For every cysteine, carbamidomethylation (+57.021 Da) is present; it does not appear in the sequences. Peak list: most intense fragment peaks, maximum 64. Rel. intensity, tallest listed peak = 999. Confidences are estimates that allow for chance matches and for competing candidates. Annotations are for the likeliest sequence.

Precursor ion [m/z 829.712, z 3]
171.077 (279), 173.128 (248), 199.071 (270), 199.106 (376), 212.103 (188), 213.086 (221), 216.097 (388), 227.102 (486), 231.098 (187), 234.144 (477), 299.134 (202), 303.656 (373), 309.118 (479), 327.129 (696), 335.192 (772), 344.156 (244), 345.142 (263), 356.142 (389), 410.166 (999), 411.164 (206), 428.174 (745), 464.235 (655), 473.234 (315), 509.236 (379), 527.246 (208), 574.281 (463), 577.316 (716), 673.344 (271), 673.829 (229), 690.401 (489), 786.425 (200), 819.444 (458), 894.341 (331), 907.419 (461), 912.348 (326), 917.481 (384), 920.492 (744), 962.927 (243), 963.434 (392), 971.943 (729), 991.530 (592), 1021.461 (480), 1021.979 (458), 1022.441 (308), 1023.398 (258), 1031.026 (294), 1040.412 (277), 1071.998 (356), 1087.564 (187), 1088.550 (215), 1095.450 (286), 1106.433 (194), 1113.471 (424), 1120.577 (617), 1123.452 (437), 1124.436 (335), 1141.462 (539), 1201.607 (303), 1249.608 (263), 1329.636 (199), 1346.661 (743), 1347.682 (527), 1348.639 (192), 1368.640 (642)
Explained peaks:
199.071 → b2-H2O
199.106 → int. TP
213.086 → int. ET-H2O
216.097 → int. SQ
227.102 → int. PE
231.098 → int. ET
234.144 → y2
327.129 → b3-H2O
335.192 → y3
345.142 → b3
356.142 → int. PEE
428.174 → b4-H2O
464.235 → y4
527.246 → b5-H2O
577.316 → y5
673.829 → y12^2+
690.401 → y6
819.444 → y7
894.341 → b8-H2O
907.419 → y16^2+
912.348 → b8
920.492 → y8
962.927 → y17-H2O^2+
963.434 → y17-NH3^2+
971.943 → y17^2+
991.530 → y9
1021.461 → y18^2+
1023.398 → b9-NH3
1040.412 → b9
1071.998 → y19^2+
1113.471 → a10
1120.577 → y10
1123.452 → b10-H2O
1124.436 → b10-NH3
1141.462 → b10
1249.608 → y11
1329.636 → y12-NH3
1346.661 → y12
Call: ESQTVETDQTPEEATEIIETSK with a sodium ion in place of a proton (+21.982 Da) (unlocalised)
P(correct): 0.90
Source protein: Secreted protein (SMU_1787c, Q8DSJ6)
Neutral mass: 2486.114 Da

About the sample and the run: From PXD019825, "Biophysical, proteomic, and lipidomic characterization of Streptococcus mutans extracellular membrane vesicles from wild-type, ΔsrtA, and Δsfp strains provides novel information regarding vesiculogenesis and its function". The sample analysed here came from Streptococcus mutans serotype C. Sample details: material: cytoplasmic membrane; medium: Terleckyj defined medium; genotype: wild type. Protease for the digest: trypsin. Acquired on Q Exactive HF.